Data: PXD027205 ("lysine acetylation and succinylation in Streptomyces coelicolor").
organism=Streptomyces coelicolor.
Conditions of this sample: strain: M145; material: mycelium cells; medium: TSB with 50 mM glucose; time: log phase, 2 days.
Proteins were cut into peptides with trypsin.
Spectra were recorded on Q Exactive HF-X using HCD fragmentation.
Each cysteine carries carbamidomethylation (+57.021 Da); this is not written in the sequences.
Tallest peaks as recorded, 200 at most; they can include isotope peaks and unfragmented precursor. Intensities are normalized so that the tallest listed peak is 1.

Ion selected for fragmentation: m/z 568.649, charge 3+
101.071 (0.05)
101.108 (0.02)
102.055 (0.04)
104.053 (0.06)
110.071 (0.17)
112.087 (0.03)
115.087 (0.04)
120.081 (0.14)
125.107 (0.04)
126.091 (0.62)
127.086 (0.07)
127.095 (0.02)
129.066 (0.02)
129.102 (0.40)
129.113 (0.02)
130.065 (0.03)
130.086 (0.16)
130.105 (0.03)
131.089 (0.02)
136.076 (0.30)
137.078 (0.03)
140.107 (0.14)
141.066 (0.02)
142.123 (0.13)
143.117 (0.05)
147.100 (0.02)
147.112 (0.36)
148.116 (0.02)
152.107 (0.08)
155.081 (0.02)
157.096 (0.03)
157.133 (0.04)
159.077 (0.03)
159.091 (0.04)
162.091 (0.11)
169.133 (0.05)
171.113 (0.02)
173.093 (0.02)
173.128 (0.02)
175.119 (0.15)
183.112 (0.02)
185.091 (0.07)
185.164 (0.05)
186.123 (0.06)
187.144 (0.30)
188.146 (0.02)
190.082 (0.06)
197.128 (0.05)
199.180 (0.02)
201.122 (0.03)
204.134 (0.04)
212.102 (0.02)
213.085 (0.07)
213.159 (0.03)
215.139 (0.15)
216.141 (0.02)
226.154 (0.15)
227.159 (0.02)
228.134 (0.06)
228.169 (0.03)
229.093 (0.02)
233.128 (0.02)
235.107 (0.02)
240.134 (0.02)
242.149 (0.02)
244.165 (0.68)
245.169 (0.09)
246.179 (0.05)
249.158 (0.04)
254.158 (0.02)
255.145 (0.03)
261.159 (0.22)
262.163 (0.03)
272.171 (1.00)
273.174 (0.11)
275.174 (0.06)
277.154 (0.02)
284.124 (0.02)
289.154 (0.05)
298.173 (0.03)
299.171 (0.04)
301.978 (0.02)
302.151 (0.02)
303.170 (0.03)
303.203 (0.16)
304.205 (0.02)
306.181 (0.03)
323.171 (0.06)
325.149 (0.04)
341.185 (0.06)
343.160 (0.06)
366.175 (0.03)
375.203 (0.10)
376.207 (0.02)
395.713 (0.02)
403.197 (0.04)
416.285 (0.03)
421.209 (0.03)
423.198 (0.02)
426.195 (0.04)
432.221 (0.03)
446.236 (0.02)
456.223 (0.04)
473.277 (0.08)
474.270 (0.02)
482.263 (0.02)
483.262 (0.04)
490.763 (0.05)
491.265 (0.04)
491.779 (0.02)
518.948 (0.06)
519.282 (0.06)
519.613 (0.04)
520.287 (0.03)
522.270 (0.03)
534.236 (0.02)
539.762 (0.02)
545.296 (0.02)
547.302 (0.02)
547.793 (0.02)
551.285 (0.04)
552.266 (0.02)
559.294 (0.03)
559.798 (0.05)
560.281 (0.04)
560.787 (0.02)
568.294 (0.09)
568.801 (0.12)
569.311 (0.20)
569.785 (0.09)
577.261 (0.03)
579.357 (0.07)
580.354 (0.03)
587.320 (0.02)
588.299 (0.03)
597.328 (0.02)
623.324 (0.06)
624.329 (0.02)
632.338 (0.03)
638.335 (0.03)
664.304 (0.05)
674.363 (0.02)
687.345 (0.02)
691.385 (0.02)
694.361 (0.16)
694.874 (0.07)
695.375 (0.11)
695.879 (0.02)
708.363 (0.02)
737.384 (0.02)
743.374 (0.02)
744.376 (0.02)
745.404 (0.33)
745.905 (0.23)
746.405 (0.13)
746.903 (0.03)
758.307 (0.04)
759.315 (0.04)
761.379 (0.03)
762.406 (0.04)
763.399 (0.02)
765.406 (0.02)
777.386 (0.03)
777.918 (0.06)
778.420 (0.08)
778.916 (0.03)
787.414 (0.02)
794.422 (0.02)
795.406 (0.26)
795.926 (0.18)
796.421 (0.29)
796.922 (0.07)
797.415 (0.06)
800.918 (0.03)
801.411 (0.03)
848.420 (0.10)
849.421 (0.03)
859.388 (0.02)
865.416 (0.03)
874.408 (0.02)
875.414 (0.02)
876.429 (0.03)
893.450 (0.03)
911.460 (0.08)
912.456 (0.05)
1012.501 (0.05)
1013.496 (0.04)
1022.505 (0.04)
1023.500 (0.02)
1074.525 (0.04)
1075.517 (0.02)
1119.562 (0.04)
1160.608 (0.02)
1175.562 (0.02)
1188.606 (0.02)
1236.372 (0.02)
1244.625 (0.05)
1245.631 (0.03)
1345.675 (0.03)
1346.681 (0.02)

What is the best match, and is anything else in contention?
LTTLRPEQADYIGVK - confident

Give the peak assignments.
101.071 = Q immonium | 101.108 = K immonium | 102.055 = E immonium | 112.087 = R-NH3 immonium | 129.102 = y1-H2O | 129.113 = R immonium | 130.086 = y1-NH3 | 131.089 = y1-NH3 isotope | 136.076 = Y immonium | 137.078 = Y immonium isotope | 147.112 = y1 | 148.116 = y1 isotope | 152.107 = y3²⁺ | 187.144 = a2 | 188.146 = a2 isotope | 197.128 = b2-H2O | 215.139 = b2 | 216.141 = b2 isotope | 228.169 = y2-H2O | 246.179 = y2 | 298.173 = b3-H2O | 303.203 = y3 | 304.205 = y3 isotope | 416.285 = y4 | 426.195 = PEQA internal | 551.285 = y10-H2O²⁺ | 560.281 = y10²⁺ | 560.787 = y10²⁺ isotope | 579.357 = y5 | 638.335 = y11²⁺ | 694.874 = y12²⁺ | 695.375 = y12²⁺ isotope | 695.879 = y12²⁺ 2nd isotope | 745.404 = y13²⁺ | 745.905 = y13²⁺ isotope | 746.405 = y13²⁺ 2nd isotope | 746.903 = y13²⁺ 3rd isotope | 765.406 = y7 | 787.414 = y14-NH3²⁺ | 795.926 = y14²⁺ | 796.421 = y14²⁺ isotope | 796.922 = y14²⁺ 2nd isotope | 876.429 = y8-NH3 | 1022.505 = y9 | 1023.500 = y9 isotope | 1119.562 = y10

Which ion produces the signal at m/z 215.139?
The ion at m/z 215.139 is b2, corresponding to the first 2 residues (LT), charge 1+.